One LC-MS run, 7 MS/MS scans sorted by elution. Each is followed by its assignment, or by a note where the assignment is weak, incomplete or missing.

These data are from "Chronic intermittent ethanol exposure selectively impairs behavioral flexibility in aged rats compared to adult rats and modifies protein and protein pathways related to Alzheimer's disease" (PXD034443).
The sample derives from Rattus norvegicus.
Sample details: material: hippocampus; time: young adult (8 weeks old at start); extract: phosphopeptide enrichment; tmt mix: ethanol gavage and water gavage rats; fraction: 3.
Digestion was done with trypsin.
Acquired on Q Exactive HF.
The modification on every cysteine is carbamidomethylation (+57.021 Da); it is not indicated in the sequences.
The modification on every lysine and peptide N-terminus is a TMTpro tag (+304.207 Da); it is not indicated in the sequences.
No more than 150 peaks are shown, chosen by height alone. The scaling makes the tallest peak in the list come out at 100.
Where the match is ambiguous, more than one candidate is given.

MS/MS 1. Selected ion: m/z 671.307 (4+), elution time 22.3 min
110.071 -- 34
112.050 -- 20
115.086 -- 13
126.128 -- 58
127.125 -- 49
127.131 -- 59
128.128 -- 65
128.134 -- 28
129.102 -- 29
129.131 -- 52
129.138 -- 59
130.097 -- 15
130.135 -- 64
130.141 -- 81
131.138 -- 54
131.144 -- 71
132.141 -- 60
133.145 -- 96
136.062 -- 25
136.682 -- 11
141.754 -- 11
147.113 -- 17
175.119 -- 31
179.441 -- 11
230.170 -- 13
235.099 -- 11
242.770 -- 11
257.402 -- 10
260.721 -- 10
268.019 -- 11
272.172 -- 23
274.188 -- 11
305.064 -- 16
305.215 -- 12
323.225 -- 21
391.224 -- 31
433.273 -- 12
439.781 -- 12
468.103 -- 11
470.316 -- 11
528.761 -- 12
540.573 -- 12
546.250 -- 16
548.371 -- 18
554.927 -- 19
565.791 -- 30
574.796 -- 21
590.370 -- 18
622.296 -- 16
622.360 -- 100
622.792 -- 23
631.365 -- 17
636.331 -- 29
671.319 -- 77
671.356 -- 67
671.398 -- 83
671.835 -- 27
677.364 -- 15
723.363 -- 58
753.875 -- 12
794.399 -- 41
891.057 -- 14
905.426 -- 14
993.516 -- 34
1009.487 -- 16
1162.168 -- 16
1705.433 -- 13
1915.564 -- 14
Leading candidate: NRHS[Phospho]PDHPGM[Oxidation]GSSQASSSSSLR
Est. probability: 90%
Molecular formula: C97[13C]7H170N35[15N]2O42PS
Monoisotopic mass: 2681.1938 Da
Matched intensity: 55%
Backbone bonds with an ion: 6 of 21
Source protein: Mediator of RNA polymerase II transcription subunit 19 (Med19, D3ZAP1)
Location: 223-244
Species: Rattus norvegicus
Stretches of unproven order: N1-D6, H7-S12, S13-Q14, S17-L21
Assignments:
  110.071 imm H
  126.128 reporter
  127.125 reporter
  127.131 reporter
  128.128 reporter
  128.134 reporter
  129.131 reporter
  129.138 reporter
  130.135 reporter
  130.141 reporter
  131.138 reporter
  131.144 reporter
  132.141 reporter
  133.145 reporter
  175.119 y1
  305.215 whole tag
  391.224 b4-H3PO4(2+)
  546.250 b6(2+)
  565.791 b7-H3PO4(2+)
  636.331 y6
  723.363 y7
  794.399 y8
  905.426 y9-NH3
  993.516 b6-H3PO4
  1009.487 y10

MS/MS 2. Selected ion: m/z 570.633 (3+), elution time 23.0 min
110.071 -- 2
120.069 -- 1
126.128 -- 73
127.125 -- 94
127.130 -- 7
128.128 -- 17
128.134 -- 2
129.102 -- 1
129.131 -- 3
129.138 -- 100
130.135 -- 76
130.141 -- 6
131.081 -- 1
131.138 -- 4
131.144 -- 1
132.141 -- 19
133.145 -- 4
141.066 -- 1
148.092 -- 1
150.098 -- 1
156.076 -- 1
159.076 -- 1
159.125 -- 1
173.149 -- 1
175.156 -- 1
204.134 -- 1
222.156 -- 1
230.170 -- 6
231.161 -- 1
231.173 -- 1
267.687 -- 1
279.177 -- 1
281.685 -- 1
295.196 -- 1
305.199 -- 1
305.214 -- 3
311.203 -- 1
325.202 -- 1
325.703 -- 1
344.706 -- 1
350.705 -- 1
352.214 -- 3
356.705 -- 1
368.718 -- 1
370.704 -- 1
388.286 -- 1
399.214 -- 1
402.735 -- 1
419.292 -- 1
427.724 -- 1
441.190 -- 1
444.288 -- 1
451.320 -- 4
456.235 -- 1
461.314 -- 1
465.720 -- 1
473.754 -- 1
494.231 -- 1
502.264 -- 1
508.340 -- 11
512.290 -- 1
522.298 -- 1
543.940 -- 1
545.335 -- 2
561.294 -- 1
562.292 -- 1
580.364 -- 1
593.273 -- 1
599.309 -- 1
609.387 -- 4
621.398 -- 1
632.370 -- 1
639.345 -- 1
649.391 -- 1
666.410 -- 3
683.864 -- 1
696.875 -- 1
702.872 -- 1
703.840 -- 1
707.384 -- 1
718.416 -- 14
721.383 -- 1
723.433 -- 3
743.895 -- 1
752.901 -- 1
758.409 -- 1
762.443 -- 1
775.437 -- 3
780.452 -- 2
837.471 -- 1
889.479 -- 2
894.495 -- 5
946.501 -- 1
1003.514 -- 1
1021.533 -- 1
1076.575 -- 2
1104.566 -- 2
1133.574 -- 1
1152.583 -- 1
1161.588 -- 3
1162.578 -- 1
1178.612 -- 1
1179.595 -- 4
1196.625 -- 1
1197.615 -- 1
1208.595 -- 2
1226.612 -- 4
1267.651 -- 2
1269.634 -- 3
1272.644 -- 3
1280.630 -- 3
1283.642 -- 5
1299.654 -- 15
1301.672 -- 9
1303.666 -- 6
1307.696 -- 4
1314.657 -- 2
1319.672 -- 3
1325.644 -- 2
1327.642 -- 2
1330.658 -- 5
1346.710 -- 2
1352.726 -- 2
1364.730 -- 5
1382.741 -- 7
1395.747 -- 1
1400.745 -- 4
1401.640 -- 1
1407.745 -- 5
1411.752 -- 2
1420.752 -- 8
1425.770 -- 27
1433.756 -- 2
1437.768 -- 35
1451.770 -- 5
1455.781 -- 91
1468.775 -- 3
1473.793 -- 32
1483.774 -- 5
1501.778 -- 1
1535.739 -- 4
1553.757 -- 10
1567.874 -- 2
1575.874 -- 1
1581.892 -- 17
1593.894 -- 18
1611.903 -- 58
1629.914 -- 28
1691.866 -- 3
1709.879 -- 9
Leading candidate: RTSS[Phospho]GGGGGTGK
Est. probability: 50%
Alternatives: RTS[Phospho]SGGGGGTGK (prob. 40%); another sequence or form (prob. 10%)
Assignments for the leading candidate:
  126.128 reporter
  127.125 reporter
  127.130 reporter
  128.128 reporter
  128.134 reporter
  129.131 reporter
  129.138 reporter
  130.135 reporter
  130.141 reporter
  131.138 reporter
  131.144 reporter
  132.141 reporter
  133.145 reporter
  231.161 b1(2+)
  281.685 b2(2+)
  305.199 y3(2+)
  305.214 whole tag
  325.202 b3(2+)
  451.320 y1
  461.314 b1
  465.720 b6(2+)
  473.754 b8-H3PO4(2+)
  494.231 b7(2+)
  502.264 b9-H3PO4(2+)
  508.340 y2
  545.335 b2-NH3
  609.387 y3
  621.398 a3
  632.370 b3-NH3
  649.391 b3
  666.410 y4
  718.416 b4-H3PO4
  723.433 y5
  762.443 y6-H2O
  775.437 b5-H3PO4
  780.452 y6
  837.471 y7
  889.479 b7-H3PO4
  894.495 y8
  946.501 b8-H3PO4
  1003.514 b9-H3PO4
  1104.566 b10-H3PO4
  1161.588 b11-H3PO4
  1709.879 prec

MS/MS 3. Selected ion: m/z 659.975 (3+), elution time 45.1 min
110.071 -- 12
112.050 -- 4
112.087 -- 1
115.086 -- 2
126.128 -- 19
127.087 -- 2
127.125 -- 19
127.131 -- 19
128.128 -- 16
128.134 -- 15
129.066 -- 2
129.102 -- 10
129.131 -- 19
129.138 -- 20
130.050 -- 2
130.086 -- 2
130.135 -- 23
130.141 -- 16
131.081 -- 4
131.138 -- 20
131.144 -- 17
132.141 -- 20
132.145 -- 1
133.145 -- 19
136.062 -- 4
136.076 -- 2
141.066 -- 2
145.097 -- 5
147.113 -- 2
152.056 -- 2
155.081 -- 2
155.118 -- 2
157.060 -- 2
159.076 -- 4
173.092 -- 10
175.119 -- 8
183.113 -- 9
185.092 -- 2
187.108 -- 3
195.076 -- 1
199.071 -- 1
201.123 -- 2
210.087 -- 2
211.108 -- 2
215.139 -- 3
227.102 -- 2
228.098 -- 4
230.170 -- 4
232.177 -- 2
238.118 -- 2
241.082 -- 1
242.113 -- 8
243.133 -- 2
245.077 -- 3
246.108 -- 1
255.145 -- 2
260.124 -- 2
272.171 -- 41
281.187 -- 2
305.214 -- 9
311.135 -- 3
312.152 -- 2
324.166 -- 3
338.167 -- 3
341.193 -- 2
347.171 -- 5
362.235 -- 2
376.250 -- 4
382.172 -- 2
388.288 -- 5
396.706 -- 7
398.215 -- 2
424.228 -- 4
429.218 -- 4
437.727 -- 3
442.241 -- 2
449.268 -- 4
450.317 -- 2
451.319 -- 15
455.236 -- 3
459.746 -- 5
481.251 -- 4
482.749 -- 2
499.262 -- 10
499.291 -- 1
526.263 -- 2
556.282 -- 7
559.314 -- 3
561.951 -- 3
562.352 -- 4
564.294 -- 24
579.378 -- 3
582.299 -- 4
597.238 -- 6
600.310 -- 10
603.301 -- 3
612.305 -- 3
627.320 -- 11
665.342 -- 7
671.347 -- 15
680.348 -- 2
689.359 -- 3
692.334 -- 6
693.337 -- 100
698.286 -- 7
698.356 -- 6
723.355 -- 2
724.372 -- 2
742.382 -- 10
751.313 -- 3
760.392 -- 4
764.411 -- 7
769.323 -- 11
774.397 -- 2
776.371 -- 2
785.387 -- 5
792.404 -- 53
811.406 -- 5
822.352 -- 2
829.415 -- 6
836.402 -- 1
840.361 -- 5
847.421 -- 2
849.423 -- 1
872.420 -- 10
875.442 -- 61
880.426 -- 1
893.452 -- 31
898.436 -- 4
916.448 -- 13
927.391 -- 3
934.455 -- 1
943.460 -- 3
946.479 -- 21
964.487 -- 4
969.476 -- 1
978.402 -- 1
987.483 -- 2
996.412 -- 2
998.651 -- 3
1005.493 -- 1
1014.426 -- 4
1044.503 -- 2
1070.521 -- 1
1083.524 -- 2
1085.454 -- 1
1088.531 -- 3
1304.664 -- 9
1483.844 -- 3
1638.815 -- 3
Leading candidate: GSDEVTASSAATGTS[Phospho]PR
Est. probability: 95%
Molecular formula: C70[13C]7H130N21[15N]2O35P
Monoisotopic mass: 1976.9013 Da
Matched intensity: 74%
Backbone bonds with an ion: 14 of 16
Source protein: Calpastatin (Cast, P27321)
Location: 43-59
Species: Rattus norvegicus
Stretches of unproven order: G13-S15
Assignments:
  112.087 imm R-NH3
  126.128 reporter
  127.125 reporter
  127.131 reporter
  128.128 reporter
  128.134 reporter
  129.131 reporter
  129.138 reporter
  130.135 reporter
  130.141 reporter
  131.081 int(AS-CO)
  131.138 reporter
  131.144 reporter
  132.141 reporter
  132.145 reporter
  133.145 reporter
  141.066 int(AS-H2O)
  145.097 int(TA-CO)
  155.081 int(TA-H2O)
  159.076 int(AS)
  173.092 int(TA)
  175.119 y1
  183.113 int(VT-H2O)
  201.123 int(VT)
  228.098 int(ASS-H2O)
  242.113 int(TAS-H2O)
  245.077 int(DE)
  246.108 int(ASS)
  255.145 y2-NH3
  260.124 int(TAS)
  272.171 y2
  305.214 whole tag
  341.193 y3-H3PO4
  362.235 b1
  442.241 y4-H3PO4
  449.268 b2
  499.262 y5-H3PO4
  564.294 b3
  597.238 y5
  600.310 y6-H3PO4
  627.320 prec-H3PO4(3+)
  665.342 a4
  671.347 y7-H3PO4
  693.337 b4
  698.286 y6
  742.382 y8-H3PO4
  751.313 y7-H2O
  764.411 a5
  769.323 y7
  774.397 b5-H2O
  792.404 b5
  822.352 y8-H2O
  829.415 y9-H3PO4
  840.361 y8
  875.442 b6-H2O
  893.452 b6
  916.448 y10-H3PO4
  927.391 y9
  946.479 b7-H2O
  964.487 b7
  987.483 y11-H3PO4
  996.412 y10-H2O
  1014.426 y10
  1085.454 y11
  1088.531 y12-H3PO4

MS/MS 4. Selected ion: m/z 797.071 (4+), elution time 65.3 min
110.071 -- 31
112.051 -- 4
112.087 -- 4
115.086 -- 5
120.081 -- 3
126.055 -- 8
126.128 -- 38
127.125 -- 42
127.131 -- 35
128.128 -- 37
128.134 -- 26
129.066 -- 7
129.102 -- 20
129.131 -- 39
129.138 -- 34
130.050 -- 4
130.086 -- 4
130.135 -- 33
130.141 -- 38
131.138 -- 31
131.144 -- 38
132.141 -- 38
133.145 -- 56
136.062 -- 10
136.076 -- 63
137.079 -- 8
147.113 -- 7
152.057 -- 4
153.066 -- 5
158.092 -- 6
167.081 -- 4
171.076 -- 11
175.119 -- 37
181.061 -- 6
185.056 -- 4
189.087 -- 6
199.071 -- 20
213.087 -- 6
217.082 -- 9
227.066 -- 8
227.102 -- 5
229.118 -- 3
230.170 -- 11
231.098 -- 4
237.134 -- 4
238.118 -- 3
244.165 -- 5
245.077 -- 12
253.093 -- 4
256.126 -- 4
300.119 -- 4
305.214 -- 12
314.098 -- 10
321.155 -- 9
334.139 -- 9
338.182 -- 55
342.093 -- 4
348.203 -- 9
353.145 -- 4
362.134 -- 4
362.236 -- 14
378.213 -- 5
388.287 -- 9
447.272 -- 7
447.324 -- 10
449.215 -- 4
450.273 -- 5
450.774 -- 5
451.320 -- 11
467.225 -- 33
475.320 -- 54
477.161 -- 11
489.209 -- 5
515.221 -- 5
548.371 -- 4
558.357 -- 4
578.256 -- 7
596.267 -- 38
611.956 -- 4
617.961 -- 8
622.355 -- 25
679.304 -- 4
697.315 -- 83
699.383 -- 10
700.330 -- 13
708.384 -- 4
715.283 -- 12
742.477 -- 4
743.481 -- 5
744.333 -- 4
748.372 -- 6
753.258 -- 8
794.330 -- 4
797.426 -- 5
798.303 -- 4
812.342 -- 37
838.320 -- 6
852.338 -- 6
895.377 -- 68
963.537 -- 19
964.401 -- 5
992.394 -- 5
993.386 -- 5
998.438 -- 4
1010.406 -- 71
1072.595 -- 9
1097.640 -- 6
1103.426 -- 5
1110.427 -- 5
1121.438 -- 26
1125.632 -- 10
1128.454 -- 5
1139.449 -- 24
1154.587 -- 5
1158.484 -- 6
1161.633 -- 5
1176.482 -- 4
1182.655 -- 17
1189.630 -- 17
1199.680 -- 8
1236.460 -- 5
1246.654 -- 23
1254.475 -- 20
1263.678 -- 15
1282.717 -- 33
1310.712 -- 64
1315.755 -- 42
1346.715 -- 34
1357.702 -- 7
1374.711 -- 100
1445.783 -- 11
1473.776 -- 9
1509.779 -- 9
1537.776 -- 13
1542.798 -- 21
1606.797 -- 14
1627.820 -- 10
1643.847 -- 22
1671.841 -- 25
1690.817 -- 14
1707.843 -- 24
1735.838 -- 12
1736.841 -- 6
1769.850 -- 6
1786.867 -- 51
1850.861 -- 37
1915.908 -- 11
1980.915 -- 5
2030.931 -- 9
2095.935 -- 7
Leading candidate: GLM[Oxidation]AGGRPEGQYS[Phospho]EDEDT[Phospho]DTEEYR
Est. probability: 99%
Molecular formula: C118[13C]7H192N32[15N]2O57P2S
Monoisotopic mass: 3184.2542 Da
Matched intensity: 68%
Backbone bonds with an ion: 14 of 23
Source protein: Chaperone Ric-8A (Ric8a, Q80ZG1)
Location: 423-446
Species: Rattus norvegicus
Stretches of unproven order: A4-R7, P8-E9, S13-T18
Assignments:
  112.087 imm R-NH3
  126.128 reporter
  127.125 reporter
  127.131 reporter
  128.128 reporter
  128.134 reporter
  129.066 int(AG)
  129.131 reporter
  129.138 reporter
  130.135 reporter
  130.141 reporter
  131.138 reporter
  131.144 reporter
  132.141 reporter
  133.145 reporter
  136.076 imm Y
  137.079 imm Y+i
  158.092 y1-NH3
  175.119 y1
  189.087 int(DT-CO)
  199.071 int(DT-H2O)
  213.087 int(TE-H2O)
  217.082 int(DT)
  227.066 int(ED-H2O)
  227.102 int(PE)
  231.098 int(TE)
  245.077 int(ED)
  305.214 whole tag
  321.155 y2-NH3
  338.182 y2
  362.236 b1
  447.324 a2
  449.215 y3-H2O
  467.225 y3
  475.320 b2
  558.357 b3-CH4SO
  578.256 y4-H2O
  596.267 y4
  622.355 b3
  679.304 y5-H2O
  697.315 y5
  794.330 y6-H2O
  812.342 y6
  895.377 y7-H3PO4
  963.537 b7
  1010.406 y8-H3PO4
  1125.632 b9-CH4SO
  1139.449 y9-H3PO4
  1161.633 a9
  1182.655 b10-CH4SO
  1189.630 b9
  1236.460 b19-NH3(2+)
  1246.654 b10
  1254.475 y10-H3PO4
  1310.712 b11-CH4SO
  1346.715 a11
  1374.711 b11
  1473.776 b12-CH4SO
  1509.779 a12
  1537.776 b12
  1606.797 b13-H3PO4
  1735.838 b14-H3PO4
  1736.841 b14-H3PO4+i
  1850.861 b15-H3PO4

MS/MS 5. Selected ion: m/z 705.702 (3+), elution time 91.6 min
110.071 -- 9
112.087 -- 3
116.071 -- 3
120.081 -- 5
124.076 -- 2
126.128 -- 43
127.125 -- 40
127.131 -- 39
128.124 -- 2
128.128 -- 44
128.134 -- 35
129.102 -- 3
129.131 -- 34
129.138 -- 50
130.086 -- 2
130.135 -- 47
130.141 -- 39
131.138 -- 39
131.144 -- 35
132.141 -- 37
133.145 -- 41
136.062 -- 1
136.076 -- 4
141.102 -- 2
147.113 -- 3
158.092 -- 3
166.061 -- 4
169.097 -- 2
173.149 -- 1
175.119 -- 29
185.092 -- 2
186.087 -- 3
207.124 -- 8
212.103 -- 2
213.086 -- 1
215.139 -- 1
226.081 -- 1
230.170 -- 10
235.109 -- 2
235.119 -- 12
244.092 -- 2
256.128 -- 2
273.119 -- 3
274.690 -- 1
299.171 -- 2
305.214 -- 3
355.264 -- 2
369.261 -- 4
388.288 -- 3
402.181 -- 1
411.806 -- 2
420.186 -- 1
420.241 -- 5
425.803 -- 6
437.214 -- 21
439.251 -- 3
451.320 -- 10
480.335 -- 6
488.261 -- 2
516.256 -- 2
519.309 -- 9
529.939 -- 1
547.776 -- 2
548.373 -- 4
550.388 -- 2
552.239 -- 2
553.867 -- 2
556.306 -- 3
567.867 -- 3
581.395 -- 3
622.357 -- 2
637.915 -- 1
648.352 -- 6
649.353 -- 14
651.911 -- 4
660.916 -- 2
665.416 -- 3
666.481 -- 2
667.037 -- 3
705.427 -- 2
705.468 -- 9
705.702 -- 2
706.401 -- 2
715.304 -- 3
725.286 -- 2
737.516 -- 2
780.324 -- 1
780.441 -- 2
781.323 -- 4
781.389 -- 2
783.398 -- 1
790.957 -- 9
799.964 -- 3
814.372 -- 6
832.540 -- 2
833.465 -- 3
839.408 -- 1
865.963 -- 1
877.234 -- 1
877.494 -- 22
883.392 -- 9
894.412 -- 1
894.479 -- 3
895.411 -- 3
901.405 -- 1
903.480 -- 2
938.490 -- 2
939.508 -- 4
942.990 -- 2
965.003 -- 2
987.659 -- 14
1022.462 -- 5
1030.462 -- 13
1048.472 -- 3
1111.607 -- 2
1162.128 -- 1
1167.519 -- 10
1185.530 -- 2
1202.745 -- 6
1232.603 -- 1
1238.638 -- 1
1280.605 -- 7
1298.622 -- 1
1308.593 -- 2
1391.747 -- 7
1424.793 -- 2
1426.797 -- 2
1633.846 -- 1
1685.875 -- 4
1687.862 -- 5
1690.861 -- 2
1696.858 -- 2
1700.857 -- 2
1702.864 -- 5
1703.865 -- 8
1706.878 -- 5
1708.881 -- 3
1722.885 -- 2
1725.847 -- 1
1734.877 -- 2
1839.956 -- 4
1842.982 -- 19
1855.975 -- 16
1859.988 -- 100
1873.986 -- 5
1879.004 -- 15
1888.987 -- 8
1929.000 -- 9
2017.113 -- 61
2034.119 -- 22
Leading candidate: KLHFS[Phospho]VYDFDR
Est. probability: 99%
Molecular formula: C83[13C]14H146N19[15N]4O27P
Monoisotopic mass: 2114.0847 Da
Matched intensity: 55%
Backbone bonds with an ion: 9 of 10
Stretches of unproven order: F9-D10
Assignments:
  110.071 imm H
  112.087 imm R-NH3
  120.081 imm F
  126.128 reporter
  127.125 reporter
  127.131 reporter
  128.124 reporter
  128.128 reporter
  128.134 reporter
  129.131 reporter
  129.138 reporter
  130.135 reporter
  130.141 reporter
  131.138 reporter
  131.144 reporter
  132.141 reporter
  133.145 reporter
  136.076 imm Y
  158.092 y1-NH3
  175.119 y1
  273.119 y2-NH3
  305.214 whole tag
  369.261 b1(2+)
  420.186 y3-NH3
  425.803 b2(2+)
  437.214 y3
  552.239 y4
  567.867 b4(2+)
  651.911 b6-H3PO4(2+)
  705.702 prec(3+)
  715.304 y5
  737.516 b1
  790.957 b8-H3PO4(2+)
  814.372 y6
  883.392 y7-H3PO4
  987.659 b3
  1030.462 y8-H3PO4
  1167.519 y9-H3PO4
  1280.605 y10-H3PO4

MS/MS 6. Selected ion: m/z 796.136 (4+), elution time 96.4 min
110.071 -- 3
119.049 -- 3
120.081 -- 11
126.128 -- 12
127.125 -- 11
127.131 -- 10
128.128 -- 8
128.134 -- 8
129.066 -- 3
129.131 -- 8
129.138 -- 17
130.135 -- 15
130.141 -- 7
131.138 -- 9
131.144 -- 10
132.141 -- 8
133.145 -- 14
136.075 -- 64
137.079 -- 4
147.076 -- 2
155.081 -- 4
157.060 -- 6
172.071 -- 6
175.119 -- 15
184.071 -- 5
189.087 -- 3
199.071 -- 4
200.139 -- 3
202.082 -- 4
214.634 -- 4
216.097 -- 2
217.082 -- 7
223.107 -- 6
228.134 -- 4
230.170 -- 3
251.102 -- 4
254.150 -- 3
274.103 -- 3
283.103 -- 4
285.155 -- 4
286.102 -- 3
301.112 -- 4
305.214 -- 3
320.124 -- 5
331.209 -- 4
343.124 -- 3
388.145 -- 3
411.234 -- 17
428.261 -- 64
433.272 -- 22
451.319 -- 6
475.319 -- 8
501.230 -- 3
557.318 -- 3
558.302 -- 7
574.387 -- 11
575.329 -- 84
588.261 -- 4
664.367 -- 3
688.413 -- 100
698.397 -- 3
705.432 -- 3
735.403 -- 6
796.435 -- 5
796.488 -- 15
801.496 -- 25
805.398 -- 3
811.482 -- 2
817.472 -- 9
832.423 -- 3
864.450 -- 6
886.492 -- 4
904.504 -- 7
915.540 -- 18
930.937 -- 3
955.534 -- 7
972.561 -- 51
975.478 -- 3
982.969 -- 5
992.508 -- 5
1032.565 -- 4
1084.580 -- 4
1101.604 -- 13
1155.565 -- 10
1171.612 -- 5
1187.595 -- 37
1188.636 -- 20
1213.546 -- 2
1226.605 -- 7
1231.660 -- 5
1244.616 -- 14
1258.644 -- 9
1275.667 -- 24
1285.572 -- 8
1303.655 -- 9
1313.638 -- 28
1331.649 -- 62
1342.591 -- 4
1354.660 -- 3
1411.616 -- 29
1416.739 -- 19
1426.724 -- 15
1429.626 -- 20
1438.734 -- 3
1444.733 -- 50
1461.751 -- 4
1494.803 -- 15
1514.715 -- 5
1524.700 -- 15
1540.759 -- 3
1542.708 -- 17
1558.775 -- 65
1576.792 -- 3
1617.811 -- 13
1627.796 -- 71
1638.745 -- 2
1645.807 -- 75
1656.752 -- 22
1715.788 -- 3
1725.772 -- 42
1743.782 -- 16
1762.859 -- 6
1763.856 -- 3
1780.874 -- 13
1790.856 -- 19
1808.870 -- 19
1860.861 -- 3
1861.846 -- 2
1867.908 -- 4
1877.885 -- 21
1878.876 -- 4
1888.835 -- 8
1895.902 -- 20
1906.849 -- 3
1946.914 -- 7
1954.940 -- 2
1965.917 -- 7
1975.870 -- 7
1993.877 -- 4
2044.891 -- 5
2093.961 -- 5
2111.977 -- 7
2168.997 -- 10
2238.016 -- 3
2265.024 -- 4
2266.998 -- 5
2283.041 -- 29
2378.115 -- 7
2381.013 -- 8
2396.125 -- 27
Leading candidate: QPSRES[Phospho]TDGSINSYSSEGNLIFPGVR
Est. probability: 50%
Alternatives: QPS[Phospho]RESTDGSINSYSSEGNLIFPGVR (prob. 40%); QPSREST[Phospho]DGSINSYSSEGNLIFPGVR (prob. 5%)
Source protein: Regulating synaptic membrane exocytosis protein 1 (Rims1, Q9JIR4)
Location: 1407-1432
Species: Rattus norvegicus
Assignments for the leading candidate:
  120.081 imm F
  126.128 reporter
  127.125 reporter
  127.131 reporter
  128.128 reporter
  128.134 reporter
  129.131 reporter
  129.138 reporter
  130.135 reporter
  130.141 reporter
  131.138 reporter
  131.144 reporter
  132.141 reporter
  133.145 reporter
  136.075 imm Y
  137.079 imm Y+i
  155.081 int(PG)
  172.071 int(GN)
  175.119 y1
  184.071 int(NS-H2O)
  189.087 int(TD-CO)
  199.071 int(TD-H2O)
  200.139 int(IN-CO)
  202.082 int(NS)
  214.634 y4(2+)
  217.082 int(TD)
  223.107 int(SY-CO)
  228.134 int(IN)
  251.102 int(SY)
  254.150 int(PGV)
  274.103 int(TDG)
  283.103 int(EGN-H2O)
  285.155 int(GNL)
  301.112 int(EGN)
  305.214 whole tag
  331.209 y3
  388.145 int(SEGN)
  411.234 y4-NH3
  428.261 y4
  433.272 b1
  558.302 y5-NH3
  575.329 y5
  688.413 y6
  801.496 y7
  915.540 y8
  955.534 y9-NH3
  972.561 y9
  1084.580 y10-NH3
  1101.604 y10
  1171.612 y11-NH3
  1187.595 b8-H3PO4
  1188.636 y11
  1244.616 b9-H3PO4
  1258.644 y12-NH3
  1275.667 y12
  1285.572 b8
  1331.649 b10-H3PO4
  1342.591 b9
  1411.616 b10-H2O
  1429.626 b10
  1438.734 y13
  1444.733 b11-H3PO4
  1514.715 a11
  1524.700 b11-H2O
  1542.708 b11
  1558.775 b12-H3PO4
  1638.745 b12-H2O
  1645.807 b13-H3PO4
  1656.752 b12
  1715.788 a13
  1725.772 b13-H2O
  1743.782 b13
  1808.870 b14-H3PO4
  1888.835 b14-H2O
  1895.902 b15-H3PO4
  1906.849 b14
  1975.870 b15-H2O
  1993.877 b15
  2111.977 b17-H3PO4
  2168.997 b18-H3PO4
  2283.041 b19-H3PO4
  2381.013 b19
  2396.125 b20-H3PO4

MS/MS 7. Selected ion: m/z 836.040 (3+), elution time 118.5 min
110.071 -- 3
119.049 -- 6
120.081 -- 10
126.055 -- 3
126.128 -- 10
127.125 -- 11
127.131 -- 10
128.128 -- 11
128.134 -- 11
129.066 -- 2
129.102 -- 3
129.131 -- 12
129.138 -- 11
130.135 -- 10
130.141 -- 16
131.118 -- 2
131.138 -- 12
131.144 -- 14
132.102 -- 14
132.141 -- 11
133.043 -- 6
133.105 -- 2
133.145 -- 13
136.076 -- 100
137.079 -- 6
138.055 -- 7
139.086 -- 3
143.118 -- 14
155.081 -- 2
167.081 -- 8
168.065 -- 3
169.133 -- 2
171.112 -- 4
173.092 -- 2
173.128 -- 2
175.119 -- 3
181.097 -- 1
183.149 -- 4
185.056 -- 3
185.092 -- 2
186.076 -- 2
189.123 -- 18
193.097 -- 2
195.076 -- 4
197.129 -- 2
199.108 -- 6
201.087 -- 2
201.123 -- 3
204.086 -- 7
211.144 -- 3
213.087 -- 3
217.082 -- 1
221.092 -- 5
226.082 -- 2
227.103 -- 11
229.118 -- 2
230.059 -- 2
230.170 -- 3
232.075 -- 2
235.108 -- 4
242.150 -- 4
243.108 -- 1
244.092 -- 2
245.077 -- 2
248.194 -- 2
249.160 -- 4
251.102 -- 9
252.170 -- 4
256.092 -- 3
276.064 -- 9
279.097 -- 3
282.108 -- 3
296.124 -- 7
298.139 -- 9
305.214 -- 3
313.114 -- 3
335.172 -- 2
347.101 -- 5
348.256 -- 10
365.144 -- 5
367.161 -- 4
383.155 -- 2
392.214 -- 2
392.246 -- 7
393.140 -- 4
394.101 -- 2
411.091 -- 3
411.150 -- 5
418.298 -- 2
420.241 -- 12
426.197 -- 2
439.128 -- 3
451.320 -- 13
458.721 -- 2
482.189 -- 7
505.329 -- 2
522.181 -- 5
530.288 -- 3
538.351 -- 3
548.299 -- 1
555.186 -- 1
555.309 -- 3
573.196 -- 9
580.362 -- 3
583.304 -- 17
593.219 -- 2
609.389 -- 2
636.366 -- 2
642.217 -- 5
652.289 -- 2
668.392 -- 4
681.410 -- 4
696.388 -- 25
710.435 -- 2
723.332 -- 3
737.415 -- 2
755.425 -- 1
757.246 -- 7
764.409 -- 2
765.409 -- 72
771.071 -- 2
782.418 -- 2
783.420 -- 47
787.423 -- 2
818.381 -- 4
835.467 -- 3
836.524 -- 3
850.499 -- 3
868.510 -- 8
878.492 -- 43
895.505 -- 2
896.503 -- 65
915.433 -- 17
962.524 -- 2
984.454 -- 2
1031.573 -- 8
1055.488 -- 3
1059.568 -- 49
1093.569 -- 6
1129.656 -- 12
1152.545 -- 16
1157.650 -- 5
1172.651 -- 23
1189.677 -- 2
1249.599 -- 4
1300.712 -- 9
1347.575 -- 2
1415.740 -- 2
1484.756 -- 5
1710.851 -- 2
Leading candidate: DYLSLYLQDS[Phospho]PEACDYGL
Est. probability: 98%
Molecular formula: C102[13C]7H162N21[15N]2O40PS
Monoisotopic mass: 2505.0983 Da
Matched intensity: 69%
Backbone bonds with an ion: 10 of 17
Source protein: Glutathione S-transferase omega-1 (Gsto1, Q9Z339)
Location: 224-241
Species: Rattus norvegicus
Stretches of unproven order: S10-Y16, G17-L18
Assignments:
  126.128 reporter
  127.125 reporter
  127.131 reporter
  128.128 reporter
  128.134 reporter
  129.131 reporter
  129.138 reporter
  130.135 reporter
  130.141 reporter
  131.138 reporter
  131.144 reporter
  132.141 reporter
  133.043 imm C(cam)
  133.145 reporter
  136.076 imm Y
  137.079 imm Y+i
  171.112 y2-H2O
  173.092 int(EA-CO)
  173.128 int(LS-CO)
  189.123 y2
  193.097 int(YG-CO)
  199.108 int(PE-CO)
  201.087 int(EA)
  201.123 int(LS)
  221.092 int(YG)
  227.103 int(PE)
  232.075 int(AC)
  242.150 int(LQ)
  244.092 int(QD)
  251.102 int(DY-CO)
  276.064 int(CD)
  279.097 int(DY)
  298.139 int(PEA)
  305.214 whole tag
  347.101 int(ACD)
  392.246 a1
  394.101 int(S[Phospho]PE)
  411.091 int(QDS[Phospho])
  420.241 b1
  439.128 int(CDY)
  555.309 a2
  573.196 int(PEACD)
  583.304 b2
  668.392 a3
  696.388 b3
  755.425 a4
  765.409 b4-H2O
  783.420 b4
  868.510 a5
  878.492 b5-H2O
  896.503 b5
  1031.573 a6
  1059.568 b6
  1172.651 b7
  1300.712 b8
  1415.740 b9
  1484.756 b10-H3PO4
  1710.851 b12-H3PO4